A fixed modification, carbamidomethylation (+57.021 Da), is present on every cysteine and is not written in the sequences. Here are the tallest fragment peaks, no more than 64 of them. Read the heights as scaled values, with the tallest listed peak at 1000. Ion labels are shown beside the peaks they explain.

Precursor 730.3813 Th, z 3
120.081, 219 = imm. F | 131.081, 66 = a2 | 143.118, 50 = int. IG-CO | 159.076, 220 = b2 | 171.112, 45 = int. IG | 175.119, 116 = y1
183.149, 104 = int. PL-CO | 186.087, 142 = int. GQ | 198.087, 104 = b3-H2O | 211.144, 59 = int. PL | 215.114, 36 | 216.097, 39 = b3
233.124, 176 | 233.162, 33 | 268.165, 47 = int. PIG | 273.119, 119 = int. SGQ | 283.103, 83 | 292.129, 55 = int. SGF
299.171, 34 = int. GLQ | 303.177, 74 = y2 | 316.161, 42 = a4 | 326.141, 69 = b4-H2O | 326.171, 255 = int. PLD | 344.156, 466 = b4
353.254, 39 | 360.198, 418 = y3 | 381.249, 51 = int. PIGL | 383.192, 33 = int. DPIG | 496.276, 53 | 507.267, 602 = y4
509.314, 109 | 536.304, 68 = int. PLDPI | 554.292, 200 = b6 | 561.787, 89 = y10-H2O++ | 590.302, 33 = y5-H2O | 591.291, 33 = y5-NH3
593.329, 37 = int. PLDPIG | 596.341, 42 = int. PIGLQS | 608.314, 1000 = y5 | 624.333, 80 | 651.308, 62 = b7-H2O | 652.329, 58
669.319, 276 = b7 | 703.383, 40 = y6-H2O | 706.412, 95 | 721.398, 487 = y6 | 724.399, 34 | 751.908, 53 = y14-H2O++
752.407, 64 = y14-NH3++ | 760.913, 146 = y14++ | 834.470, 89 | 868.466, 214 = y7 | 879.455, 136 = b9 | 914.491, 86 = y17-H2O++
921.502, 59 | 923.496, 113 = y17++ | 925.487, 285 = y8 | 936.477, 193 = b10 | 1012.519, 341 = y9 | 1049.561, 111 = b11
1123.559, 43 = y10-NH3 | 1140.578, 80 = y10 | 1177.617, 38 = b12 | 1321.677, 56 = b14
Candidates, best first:
1. ASGQPLDPIGLQSGFLTFGQR 0.99
Matched intensity: 89%
Cleavages seen: 17 of 20

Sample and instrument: Species sampled: Homo sapiens. The protease here was trypsin. Fragmentation was done with HCD.